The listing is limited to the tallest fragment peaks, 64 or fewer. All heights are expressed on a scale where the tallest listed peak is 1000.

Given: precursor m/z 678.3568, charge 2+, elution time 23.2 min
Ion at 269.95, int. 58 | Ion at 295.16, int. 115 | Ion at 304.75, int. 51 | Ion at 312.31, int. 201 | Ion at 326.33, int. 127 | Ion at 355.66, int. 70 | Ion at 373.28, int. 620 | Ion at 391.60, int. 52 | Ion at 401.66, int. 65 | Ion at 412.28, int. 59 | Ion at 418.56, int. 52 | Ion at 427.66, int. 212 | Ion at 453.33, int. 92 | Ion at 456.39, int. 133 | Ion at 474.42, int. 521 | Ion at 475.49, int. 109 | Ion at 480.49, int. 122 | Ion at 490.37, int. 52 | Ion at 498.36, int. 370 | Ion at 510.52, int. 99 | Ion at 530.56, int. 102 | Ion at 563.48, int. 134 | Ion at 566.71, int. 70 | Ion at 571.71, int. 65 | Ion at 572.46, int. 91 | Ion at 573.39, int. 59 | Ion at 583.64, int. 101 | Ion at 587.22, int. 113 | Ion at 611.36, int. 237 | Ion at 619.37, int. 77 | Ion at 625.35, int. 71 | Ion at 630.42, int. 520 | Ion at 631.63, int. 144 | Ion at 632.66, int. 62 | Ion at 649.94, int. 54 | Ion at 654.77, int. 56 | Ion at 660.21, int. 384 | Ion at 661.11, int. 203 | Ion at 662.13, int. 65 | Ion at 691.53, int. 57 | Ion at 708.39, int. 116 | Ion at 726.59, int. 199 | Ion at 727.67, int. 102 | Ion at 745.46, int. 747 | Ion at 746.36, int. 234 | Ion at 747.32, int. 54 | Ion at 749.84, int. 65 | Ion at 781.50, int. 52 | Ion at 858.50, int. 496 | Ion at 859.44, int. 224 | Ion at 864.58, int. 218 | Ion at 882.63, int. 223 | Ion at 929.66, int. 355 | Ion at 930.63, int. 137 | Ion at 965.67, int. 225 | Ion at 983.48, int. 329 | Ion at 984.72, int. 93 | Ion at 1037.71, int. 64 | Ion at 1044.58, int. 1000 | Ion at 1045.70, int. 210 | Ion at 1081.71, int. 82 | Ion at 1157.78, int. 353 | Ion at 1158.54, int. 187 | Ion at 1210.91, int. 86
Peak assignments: {"373.28": "y3 +PEK", "474.42": "y4 +T", "630.42": "y6 +GV", "745.46": "y7 +D", "858.50": "y8 +I", "929.66": "y9 +A", "1044.58": "y10 +D", "1157.78": "y11 +I", "312.31": "b3 +TPI", "498.36": "b5 +DA", "611.36": "b6 +I", "726.59": "b7 +D", "882.63": "b9 +GV", "983.48": "b10 +T", "480.49": "b5-H2O", "708.39": "b7-H2O", "864.58": "b9-H2O", "965.67": "b10-H2O", "456.39": "y4-H2O or y9-H2O++", "475.49": "y4 isotope", "727.67": "b7 isotope", "746.36": "y7 isotope", "859.44": "y8 isotope", "930.63": "y9 isotope", "1045.70": "y10 isotope"}
Shortlist:
  TPIDAIDGVTPEK, 99%
Modifications: none
Mass error: +0.8 ppm
Backbone bonds with an ion: 8 of 12
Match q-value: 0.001
Protein match: Succinate--CoA ligase [ADP-forming] subunit beta (sucC1, A0ABM5R129)
Position in protein: 140-152
Species: Streptomyces lividans

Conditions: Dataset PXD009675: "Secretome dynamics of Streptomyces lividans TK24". Taxonomy: Streptomyces lividans TK24. Sample details: strain: TK24; material: culture supernatant (secretome); medium: minimal medium; time: late-log exponential phase; method: in-solution digestion. Protein digestion was performed with trypsin. The data were collected using CID fragmentation. Fragments were measured at unit resolution, so match them within 0.5 m/z.